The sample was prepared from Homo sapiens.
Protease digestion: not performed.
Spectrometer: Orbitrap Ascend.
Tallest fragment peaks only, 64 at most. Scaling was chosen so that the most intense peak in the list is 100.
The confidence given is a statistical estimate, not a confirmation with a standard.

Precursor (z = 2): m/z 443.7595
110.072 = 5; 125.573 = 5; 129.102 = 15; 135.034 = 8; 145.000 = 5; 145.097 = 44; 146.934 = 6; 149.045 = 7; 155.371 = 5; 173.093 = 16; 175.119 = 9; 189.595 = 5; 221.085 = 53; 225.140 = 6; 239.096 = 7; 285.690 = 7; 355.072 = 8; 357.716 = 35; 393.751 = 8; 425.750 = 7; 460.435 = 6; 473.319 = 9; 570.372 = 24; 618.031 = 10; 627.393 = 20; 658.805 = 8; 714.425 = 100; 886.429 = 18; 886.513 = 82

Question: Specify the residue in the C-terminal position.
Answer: Residue: arginine (R).

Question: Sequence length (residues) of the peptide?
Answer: 9 residues long.

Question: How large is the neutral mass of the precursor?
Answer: Multiplying (m/z − 1.00728) by 2 gives a neutral mass of 885.504 Da.

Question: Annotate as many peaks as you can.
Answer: y1 +R 175.12, y4 +AVK 473.32, y5 +P 570.37, y5++ 285.69, y6 +G 627.39, y7 +S 714.43, y7++ 357.72, b2 +TA 173.09, a2 145.10, p 886.51

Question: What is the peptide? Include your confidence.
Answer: TASGPAVKR (0.99)

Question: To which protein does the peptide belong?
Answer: L-amino-acid oxidase (IL4I1, Q96RQ9), residues 321 to 329.

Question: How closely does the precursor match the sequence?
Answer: Calculated m/z: 443.7589; error: +1.4 ppm.

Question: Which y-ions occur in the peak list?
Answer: y1, y4, y5, y6 and y7.